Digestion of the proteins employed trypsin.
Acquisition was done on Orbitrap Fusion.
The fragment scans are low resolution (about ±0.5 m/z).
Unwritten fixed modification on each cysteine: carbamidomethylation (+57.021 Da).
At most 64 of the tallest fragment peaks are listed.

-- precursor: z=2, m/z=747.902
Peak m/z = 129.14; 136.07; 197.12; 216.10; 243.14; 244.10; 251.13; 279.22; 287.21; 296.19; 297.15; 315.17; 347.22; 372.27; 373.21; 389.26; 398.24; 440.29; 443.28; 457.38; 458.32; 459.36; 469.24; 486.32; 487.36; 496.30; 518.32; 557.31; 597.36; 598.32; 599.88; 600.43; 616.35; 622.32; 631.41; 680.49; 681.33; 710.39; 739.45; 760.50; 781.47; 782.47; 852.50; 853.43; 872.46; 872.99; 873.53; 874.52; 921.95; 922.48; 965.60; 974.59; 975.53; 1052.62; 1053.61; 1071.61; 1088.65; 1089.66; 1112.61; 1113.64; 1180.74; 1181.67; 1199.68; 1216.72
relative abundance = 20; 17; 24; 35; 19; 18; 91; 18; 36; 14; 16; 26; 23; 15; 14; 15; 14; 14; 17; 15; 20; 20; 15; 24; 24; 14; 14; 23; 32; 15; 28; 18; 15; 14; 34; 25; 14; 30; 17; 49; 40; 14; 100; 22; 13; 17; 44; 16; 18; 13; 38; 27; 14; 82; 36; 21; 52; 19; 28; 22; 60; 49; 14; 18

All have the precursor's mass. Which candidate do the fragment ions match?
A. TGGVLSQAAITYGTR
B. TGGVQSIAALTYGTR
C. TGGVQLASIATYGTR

B.

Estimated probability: 99%
What each peak is: 496.30: y4, 597.36: y5, 710.39: y6, 781.47: y7, 852.50: y8, 965.60: y9, 1052.62: y10, 1180.74: y11, 216.10: b3, 315.17: b4, 443.28: b5, 297.15: b4-H2O, 287.21: a4, 136.07: immonium Y, 598.32: y5 isotope, 782.47: y7 isotope, 853.43: y8 isotope, 1053.61: y10 isotope, 1181.67: y11 isotope